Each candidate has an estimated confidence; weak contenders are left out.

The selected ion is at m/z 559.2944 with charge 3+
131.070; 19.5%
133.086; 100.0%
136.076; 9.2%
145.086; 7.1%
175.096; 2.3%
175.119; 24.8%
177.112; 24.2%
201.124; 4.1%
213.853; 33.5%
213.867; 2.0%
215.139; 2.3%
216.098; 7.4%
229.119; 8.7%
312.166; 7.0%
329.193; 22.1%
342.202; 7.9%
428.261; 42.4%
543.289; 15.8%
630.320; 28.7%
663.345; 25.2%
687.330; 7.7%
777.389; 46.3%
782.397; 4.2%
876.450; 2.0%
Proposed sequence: TNTALADLVFSDVPGR - 0.99
Modifications: none; Molecular formula: C73H118N20O25; Calculated mass: 1674.8577 Da; Intensity explained: 49%; Bond coverage: 9 of 15; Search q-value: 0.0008; Measured neutral mass: 1674.861 Da; Residues whose order the peaks leave open: T1-N2, T3-D7, P14-G15
Identified fragments: 777.389 is y7, 428.261 is y4, 630.320 is y6, 175.119 is y1, 329.193 is y3, 543.289 is y5, 229.119 is int DL, 687.330 is b7, 216.098 is b2, 312.166 is y3-17, 782.397 is b8-18, 201.124 is int DL-28, 876.450 is y8

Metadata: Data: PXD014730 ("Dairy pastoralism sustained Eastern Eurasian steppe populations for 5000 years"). Peptides were generated by digestion with trypsin. Measured on Q Exactive.